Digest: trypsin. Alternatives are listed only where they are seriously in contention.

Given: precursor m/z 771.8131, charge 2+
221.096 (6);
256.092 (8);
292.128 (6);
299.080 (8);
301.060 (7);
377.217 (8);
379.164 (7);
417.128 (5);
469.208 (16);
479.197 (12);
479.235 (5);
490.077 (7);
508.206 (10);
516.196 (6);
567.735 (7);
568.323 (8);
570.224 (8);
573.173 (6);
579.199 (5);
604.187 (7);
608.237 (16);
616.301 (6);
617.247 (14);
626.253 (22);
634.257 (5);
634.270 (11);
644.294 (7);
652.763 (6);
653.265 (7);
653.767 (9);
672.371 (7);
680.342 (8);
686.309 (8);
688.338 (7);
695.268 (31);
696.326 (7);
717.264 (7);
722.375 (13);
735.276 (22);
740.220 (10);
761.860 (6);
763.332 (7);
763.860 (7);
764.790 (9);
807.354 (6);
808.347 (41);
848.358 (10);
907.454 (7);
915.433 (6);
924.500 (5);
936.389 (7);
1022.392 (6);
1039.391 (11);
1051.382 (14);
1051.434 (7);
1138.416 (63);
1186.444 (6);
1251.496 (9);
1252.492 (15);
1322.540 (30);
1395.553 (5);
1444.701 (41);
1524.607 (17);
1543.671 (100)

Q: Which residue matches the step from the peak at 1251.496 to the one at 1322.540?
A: The distance between the peaks is 71.044, which fits the residue mass of alanine (A), 71.037.

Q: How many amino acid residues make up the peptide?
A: Residue count: 13.

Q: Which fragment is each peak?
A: y4 at 479.197, y5 at 608.237, y6 at 695.268, y7 at 808.347, y8 at 1051.382, y9 at 1138.416, y10 at 1251.496, y10 2+ at 626.253, y11 at 1322.540, b2 at 221.096, b3 at 292.128, b6 at 735.276, b7 at 848.358, y10-H2O 2+ at 617.247, y11-H2O 2+ at 652.763, y11-NH3 2+ at 653.265, b6-H2O at 717.264, y11-NH3 2+ isotope at 653.767

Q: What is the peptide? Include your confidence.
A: GYALSY(ph)LSEDGC(cam)K
Confidence: 99%